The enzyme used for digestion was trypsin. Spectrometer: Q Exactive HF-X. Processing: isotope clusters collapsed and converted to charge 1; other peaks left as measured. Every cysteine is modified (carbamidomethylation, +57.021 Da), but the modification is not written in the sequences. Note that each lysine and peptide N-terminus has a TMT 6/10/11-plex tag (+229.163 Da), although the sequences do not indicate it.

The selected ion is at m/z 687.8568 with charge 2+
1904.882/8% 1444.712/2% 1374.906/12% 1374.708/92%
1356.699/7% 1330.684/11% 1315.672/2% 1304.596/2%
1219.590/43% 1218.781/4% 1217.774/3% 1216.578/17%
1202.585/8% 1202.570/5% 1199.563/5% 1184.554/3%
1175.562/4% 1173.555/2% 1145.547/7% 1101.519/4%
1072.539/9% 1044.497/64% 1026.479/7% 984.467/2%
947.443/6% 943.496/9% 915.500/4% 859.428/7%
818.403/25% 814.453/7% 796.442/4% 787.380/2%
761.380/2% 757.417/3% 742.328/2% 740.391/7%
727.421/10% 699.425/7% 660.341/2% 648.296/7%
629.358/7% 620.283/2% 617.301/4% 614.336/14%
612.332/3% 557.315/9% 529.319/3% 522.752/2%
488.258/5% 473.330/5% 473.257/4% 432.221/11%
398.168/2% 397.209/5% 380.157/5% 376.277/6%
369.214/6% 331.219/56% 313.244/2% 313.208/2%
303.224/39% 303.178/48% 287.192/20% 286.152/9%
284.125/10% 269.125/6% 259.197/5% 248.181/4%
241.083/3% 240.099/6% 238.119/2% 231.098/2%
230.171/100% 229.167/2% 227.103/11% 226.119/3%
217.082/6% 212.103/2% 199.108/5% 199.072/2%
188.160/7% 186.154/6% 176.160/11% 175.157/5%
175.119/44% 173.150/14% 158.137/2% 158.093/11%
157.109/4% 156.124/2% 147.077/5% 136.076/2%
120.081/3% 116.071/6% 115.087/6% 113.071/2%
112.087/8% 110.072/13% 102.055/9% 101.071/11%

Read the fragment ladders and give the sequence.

The neutral mass calculated from the precursor m/z 687.8568 and charge 2+ is 1373.699 Da.

Reading the y ions from the C-terminus, with water plus a proton (19.018) as the start:
y1 175.119: +156.101 = R
y2 303.178: +128.059 = Q
y3 432.221: +129.043 = E
y5 648.296: +216.075 = possibly D + T, or E + S
y6 761.380: +113.084 = L/I
y7 818.403: +57.023 = G
y8 947.443: +129.040 = E
y9 1044.497: +97.054 = P
Last y ion to MH+: 330.21 = T with the terminal +229.16

The b series is read from the N-terminus and starts from a proton (1.007):
b1 331.219: +330.212 = T with the terminal +229.16
b3 557.315: +226.096 = possibly E + P
b4 614.336: +57.021 = G
b5 727.421: +113.085 = L/I
b6 814.453: +87.032 = S
b7 943.496: +129.043 = E
b8 1072.539: +129.043 = E
The gap from the last b ion to the whole peptide (MH+, less water) is 284.16, which corresponds to possibly Q + R

TPEGISEEQR is the matched peptide, and its calculated mass is 1373.699 Da. The mass differences alone cannot distinguish L from I.

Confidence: near certain
Ions assigned: [(230.171, "tag ion"), (1374.708, "parent"), (1044.497, "y9"), (331.219, "b1"), (303.178, "y2"), (175.119, "y1"), (303.224, "a1"), (818.403, "y7"), (614.336, "b4"), (101.071, "Imm-Q"), (158.093, "y1-NH3"), (432.221, "y3"), (727.421, "b5"), (284.125, "int(PEG)"), (102.055, "Imm-E"), (557.315, "b3"), (1072.539, "b8"), (943.496, "b7"), (286.152, "y2-NH3"), (112.087, "Imm-R-NH3"), (1026.479, "y9-H2O"), (699.425, "a5"), (814.453, "b6"), (648.296, "y5"), (947.443, "y8"), (397.209, "int(PEGI)"), (915.500, "a7"), (796.442, "b6-H2O"), (157.109, "y1-H2O"), (529.319, "a3"), (522.752, "y9^2+"), (761.380, "y6")]